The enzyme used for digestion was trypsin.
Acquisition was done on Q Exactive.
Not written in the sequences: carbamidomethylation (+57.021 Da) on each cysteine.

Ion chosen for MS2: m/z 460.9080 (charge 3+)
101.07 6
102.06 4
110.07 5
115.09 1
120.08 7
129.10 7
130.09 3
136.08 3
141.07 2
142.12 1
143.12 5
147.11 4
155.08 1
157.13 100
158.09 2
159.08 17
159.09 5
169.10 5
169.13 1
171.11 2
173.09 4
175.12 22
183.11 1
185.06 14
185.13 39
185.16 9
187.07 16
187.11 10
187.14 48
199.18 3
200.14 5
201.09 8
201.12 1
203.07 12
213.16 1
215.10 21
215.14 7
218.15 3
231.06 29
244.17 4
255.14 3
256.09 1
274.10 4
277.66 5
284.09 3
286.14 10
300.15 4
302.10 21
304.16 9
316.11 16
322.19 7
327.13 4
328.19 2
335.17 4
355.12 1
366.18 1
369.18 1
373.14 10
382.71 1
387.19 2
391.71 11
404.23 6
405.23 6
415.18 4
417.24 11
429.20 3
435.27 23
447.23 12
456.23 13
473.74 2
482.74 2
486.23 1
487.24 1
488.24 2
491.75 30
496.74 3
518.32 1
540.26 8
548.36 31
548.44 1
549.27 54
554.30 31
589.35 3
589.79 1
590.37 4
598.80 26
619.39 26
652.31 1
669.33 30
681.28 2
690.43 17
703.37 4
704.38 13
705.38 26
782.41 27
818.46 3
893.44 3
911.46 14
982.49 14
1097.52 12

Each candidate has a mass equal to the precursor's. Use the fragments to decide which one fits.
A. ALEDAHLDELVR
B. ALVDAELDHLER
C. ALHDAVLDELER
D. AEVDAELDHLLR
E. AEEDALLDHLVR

Chosen: B (ALVDAELDHLER). Per candidate, the matched b and y ions number 4 for A, 18 for B, 7 for C, 5 for D and 2 for E.

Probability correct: 99%
Marked peaks: immonium E 102.06, immonium H 110.07, a(2) 157.13, y(1)-NH3 158.09, int. DA-CO 159.08, int. AE-CO 173.09, y(1) 175.12, b(2) 185.13, int. LV-CO 185.16, int. DA 187.07, int. VD-CO 187.11, int. AE 201.09, int. LV 213.16, int. VD 215.10, y(4)(2+) 277.66, int. VDA 286.14, y(2) 304.16, int. DAE 316.11, int. LVD 328.19, y(5)(2+) 335.17, int. LDH 366.18, y(6)-H2O(2+) 382.71, y(6)(2+) 391.71, int. VDAE 415.18, y(3) 417.24, int. DAEL 429.20, y(7)-H2O(2+) 447.23, y(7)(2+) 456.23, b(9)(2+) 482.74, y(8)(2+) 491.75, y(9)-H2O(2+) 540.26, y(9)(2+) 549.27, y(4) 554.30, y(10)-H2O(2+) 589.79, y(10)(2+) 598.80, y(5)-NH3 652.31, y(5) 669.33, y(6) 782.41, y(7)-H2O 893.44, y(7) 911.46, y(8) 982.49, y(9) 1097.52